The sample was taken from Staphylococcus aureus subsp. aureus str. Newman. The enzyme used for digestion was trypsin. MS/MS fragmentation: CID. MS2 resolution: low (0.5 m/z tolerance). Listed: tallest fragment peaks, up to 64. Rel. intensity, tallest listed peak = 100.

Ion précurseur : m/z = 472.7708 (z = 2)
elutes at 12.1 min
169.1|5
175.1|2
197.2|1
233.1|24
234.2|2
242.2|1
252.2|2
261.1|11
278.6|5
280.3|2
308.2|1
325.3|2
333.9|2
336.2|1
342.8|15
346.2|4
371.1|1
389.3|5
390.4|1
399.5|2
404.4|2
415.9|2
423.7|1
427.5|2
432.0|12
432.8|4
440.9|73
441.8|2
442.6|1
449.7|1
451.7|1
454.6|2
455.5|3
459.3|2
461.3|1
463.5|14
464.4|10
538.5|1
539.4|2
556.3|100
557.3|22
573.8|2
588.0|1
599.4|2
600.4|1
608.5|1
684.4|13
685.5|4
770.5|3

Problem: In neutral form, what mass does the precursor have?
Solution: That works out to 943.527 Da: (m/z − 1.00728) × 2.

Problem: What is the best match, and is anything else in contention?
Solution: M(+15.99)LKPIGNR
Assignment confidence: confident, 99%

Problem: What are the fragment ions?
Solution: 346.2 -> y(3), 556.3 -> y(5), 278.6 -> y(5)^2, 684.4 -> y(6), 342.8 -> y(6)^2, 261.1 -> b(2), 389.3 -> b(3), 770.5 -> b(7), 539.4 -> y(5)-17, 233.1 -> a(2), 463.5 -> p-18^2, 390.4 -> b(3) M+1, 557.3 -> y(5) M+1, 685.5 -> y(6) M+1

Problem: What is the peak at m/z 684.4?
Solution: The annotation at m/z 684.4 is y(6), which stands for the last 6 residues (KPIGNR), charge 1+.

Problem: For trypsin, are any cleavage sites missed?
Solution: Count: 0.